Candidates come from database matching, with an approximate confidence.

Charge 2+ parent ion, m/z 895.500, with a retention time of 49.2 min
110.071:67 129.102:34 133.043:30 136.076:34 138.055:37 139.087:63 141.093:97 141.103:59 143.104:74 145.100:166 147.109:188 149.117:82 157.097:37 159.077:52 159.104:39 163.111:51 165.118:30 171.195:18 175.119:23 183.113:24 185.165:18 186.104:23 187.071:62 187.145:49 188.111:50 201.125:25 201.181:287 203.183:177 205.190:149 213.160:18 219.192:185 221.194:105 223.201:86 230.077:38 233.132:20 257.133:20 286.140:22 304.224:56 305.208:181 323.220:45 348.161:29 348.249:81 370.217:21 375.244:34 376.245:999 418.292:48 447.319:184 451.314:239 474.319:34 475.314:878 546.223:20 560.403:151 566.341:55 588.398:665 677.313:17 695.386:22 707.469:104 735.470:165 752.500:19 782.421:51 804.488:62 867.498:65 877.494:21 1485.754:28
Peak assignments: y1 451.314 | y2 566.341 | y3 695.386 | y4 782.421 | b1 376.245 | b2 475.314 | b3 588.398 | b4 735.470 | b5-H2O 877.494 | a1 348.249 | a2 447.319 | a3 560.403 | a4 707.469 | int VL-CO 185.165 | int VL 213.160 | immonium C(cam) 133.043 | intact tag 305.208
ID: [iTRAQ8plex]-AVLFC[Carbamidomethyl]LSEDK[iTRAQ8plex] (confidence 99%)
PTMs: an iTRAQ 8-plex tag on the N-terminus, carbamidomethylation on C5 and an iTRAQ 8-plex tag on K10
Monoisotopic mass: 1788.9905 Da
Share of listed intensity explained: 57%
Order not shown by the fragments: C5-L6

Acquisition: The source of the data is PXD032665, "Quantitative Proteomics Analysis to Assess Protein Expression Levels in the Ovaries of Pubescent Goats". The sample comes from Capra hircus. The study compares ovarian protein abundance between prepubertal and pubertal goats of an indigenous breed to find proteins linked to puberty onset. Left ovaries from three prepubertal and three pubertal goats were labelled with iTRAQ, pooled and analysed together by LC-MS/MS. Sample details: strain: Anhui white goat; material: ovary; itraq mix: prepubertal and pubertal ovaries. The peptides come from proteins digested with trypsin. The data come from Q Exactive HF.